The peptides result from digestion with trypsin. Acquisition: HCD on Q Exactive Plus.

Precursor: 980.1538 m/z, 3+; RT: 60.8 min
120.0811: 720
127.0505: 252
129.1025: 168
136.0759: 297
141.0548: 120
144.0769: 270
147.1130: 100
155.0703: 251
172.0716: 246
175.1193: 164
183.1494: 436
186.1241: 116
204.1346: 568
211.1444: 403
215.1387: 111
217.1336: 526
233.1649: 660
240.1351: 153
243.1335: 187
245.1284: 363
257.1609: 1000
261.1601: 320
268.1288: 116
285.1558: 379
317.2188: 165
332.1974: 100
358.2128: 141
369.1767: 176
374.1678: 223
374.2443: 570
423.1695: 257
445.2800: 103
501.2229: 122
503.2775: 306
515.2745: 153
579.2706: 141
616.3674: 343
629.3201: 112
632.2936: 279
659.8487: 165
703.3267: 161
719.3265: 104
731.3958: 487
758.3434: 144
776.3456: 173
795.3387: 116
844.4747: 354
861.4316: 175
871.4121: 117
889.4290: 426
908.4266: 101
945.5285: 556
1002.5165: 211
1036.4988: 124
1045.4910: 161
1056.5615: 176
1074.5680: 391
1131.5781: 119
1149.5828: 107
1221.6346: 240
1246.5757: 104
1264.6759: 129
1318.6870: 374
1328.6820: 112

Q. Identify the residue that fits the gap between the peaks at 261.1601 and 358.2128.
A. Gap: 97.0527 | Match: proline (P) | Residue mass: 97.0528

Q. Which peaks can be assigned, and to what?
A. y1 +K (147.1130); y2 +G (204.1346); y3 +L (317.2188); y4 +G (374.2443); y5 +E (503.2775); y6 +I (616.3674); y7 +D (731.3958); y8 +L (844.4747); y9 +T (945.5285); y10 +E (1074.5680); y11 +F (1221.6346); y12 +P (1318.6870); y12(2+) (659.8487); b2 +FL (261.1601); b3 +P (358.2128); b9 (1036.4988); b10 +L (1149.5828); y1-18 (129.1025); y2-18 (186.1241); y10-18 (1056.5615); b10-18 (1131.5781); a2 (233.1649); internal LP-28 (183.1494); internal LP (211.1444); internal TL (215.1387); internal PF-28 (217.1336); internal LE (243.1335); internal PF (245.1284); internal PLYEE (632.2936); internal PFETLD (703.3267); internal PLYEES (719.3265); imm. F (120.0811); imm. Y (136.0759)

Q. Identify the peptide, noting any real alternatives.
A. FLPLYEESGLLEDNPFETLDIEGLGK, very strong, 99%

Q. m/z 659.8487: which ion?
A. Peak m/z 659.8487 -> y12(2+): the last 12 residues (PFETLDIEGLGK), charge 2+.

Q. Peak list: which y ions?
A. y1, y2, y3, y4, y5, y6, y7, y8, y9, y10, y11 and y12.

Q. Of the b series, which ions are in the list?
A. b2, b3, b9 and b10.